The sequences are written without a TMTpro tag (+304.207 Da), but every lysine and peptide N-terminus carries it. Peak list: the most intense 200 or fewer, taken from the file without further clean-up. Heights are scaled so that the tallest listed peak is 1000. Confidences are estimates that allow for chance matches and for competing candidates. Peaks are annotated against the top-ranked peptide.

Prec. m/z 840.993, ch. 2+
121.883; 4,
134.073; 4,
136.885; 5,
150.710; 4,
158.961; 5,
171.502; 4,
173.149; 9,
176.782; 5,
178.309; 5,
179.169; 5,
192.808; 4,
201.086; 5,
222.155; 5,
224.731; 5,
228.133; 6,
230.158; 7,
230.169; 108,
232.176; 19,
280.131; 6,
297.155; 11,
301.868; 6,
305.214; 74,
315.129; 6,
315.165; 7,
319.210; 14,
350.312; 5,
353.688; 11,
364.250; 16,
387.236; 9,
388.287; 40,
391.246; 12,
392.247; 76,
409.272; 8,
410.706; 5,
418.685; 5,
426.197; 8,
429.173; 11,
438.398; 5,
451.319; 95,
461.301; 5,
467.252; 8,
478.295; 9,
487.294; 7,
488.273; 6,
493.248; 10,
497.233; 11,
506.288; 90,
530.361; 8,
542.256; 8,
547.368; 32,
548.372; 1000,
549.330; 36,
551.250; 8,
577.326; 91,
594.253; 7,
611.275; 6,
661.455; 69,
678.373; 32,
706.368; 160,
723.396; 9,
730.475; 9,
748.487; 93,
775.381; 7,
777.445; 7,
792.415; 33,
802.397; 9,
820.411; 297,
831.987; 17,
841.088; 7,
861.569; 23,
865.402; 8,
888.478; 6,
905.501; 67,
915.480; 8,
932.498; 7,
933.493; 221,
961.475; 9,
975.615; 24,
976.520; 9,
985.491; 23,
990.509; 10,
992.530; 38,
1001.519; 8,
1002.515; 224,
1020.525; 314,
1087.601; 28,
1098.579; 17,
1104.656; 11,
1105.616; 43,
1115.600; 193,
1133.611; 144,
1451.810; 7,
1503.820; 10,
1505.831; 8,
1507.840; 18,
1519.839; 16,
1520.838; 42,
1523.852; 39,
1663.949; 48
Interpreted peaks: 548.37 -> y_2, 1020.53 -> b_7, 820.41 -> b_5, 1002.52 -> b_7-H2O, 933.49 -> b_6, 1115.60 -> b_8-H2O, 706.37 -> b_4, 1133.61 -> b_8, 451.32 -> y_1, 748.49 -> y_4, 577.33 -> b_3, 506.29 -> b_2, 392.25 -> b_1, 305.21 -> tag ion, 661.46 -> y_3, 905.50 -> a_6, 1105.62 -> a_8, 992.53 -> a_7, 549.33 -> a_3, 792.42 -> a_5, 678.37 -> a_4, 975.62 -> y_6, 861.57 -> y_5, 831.99 -> precursor-H2O 2+, 364.25 -> a_1, 1104.66 -> y_7, 429.17 -> int. NAEN, 297.16 -> int. NIS-H2O, 478.30 -> a_2, 730.48 -> y_4-H2O, 802.40 -> b_5-H2O, 530.36 -> y_2-H2O, 915.48 -> b_6-H2O, 315.17 -> int. NIS, 315.13 -> int. NAE, 228.13 -> int. NI, 488.27 -> b_2-H2O, 201.09 -> int. AE
Best match: SNAENISIPK
Chance of being right: 99%
Other candidates: none
Modifications: only the fixed ones; Intensity explained: 82%; Bond coverage: 9 of 9; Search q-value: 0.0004; Measured neutral mass: 1679.971 Da

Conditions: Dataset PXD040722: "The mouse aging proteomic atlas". The sample comes from Mus musculus. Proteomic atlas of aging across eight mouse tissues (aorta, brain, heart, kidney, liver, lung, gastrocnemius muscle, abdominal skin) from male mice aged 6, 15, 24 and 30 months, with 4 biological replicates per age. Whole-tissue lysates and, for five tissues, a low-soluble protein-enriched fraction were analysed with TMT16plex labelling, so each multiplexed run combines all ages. Sample details: strain: C57BL/6J; genotype: wild type; mixed in run: ages 6, 15, 24 and 30 months. Protein digestion was performed with trypsin. Note that the instrument was Orbitrap Fusion Lumos.